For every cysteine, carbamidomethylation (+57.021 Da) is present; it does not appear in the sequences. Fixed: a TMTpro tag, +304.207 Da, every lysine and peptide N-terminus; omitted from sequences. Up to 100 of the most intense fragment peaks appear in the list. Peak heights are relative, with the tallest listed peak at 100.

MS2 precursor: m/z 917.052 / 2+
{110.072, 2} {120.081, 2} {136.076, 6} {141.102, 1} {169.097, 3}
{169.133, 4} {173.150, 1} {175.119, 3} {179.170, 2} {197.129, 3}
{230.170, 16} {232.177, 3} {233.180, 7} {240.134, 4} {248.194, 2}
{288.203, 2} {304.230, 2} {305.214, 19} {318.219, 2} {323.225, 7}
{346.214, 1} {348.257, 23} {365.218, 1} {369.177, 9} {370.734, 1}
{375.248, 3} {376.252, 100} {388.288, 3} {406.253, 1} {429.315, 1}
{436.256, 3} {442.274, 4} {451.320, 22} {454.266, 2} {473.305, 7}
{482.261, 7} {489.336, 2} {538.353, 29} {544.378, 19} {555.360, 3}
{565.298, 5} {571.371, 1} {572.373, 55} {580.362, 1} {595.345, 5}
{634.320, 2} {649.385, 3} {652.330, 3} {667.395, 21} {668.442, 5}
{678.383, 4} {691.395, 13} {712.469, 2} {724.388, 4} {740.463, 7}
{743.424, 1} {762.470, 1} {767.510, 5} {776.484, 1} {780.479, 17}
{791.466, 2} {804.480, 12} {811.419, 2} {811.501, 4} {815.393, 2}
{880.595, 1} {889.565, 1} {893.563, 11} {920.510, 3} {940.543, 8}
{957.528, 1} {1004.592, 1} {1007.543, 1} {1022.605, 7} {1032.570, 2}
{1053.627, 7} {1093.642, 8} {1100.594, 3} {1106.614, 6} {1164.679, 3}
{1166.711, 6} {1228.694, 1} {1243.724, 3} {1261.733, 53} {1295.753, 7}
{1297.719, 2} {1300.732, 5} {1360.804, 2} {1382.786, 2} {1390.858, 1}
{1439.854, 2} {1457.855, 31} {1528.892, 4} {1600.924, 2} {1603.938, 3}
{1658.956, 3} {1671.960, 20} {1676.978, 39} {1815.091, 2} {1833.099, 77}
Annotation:
y1 451.320
y2 538.353
y3 667.395
y4 780.479
y5 893.563
y6 1022.605
y7 1093.642
y8 1164.679
y9 1261.733
y10 1360.804
y11 1457.855
b1 376.252
b2 473.305
b3 572.373
b5 740.463
b6 811.501
b7 940.543
b8 1053.627
b9 1166.711
b10 1295.753
b11 1382.786
y3-H2O 649.385
y4-H2O 762.470
y6-H2O 1004.592
y9-H2O 1243.724
y11-H2O 1439.854
a1 348.257
a3 544.378
a5 712.469
prec 1833.099
int(PA-CO) 141.102
int(PA) 169.097
int(PV-CO) 169.133
int(PV) 197.129
int(PAA) 240.134
int(PVPA) 365.218
int(PAAE) 369.177
int(PVPAA) 436.256
int(PAAEL) 482.261
int(PVPAAE) 565.298
int(PAAELL) 595.345
intact tag 305.214
Top hit: APVPAAELLESK, 99%
Mods: only the fixed ones; Formula: C71[13C]14H143N15[15N]4O24; Calculated monoisotopic mass: 1832.0904 Da; Bond coverage: 11 of 11; Protein match: Plectin isoform X1 (LOC103048428, A0A9F3QTW4); Protein positions: 2989-3000; Protein's organism: Python bivittatus; Measured neutral mass: 1832.089 Da; Stretches of unproven order: none

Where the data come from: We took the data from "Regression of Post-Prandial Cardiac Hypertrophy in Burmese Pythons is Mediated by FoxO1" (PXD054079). The sample analysed here came from Python bivittatus. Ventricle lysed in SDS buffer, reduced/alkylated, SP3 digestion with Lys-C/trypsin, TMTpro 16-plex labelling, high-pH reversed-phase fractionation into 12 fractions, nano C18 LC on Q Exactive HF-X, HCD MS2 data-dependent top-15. Conditions of this sample: material: heart ventricle tissue; mixed: pooled feeding timepoints (TMT multiplex). Proteolysis was carried out with trypsin. What were the spectra measured on? Q Exactive HF-X. These are deconvoluted peaks, so an ion of higher charge, the precursor included, can appear at its 1+ m/z.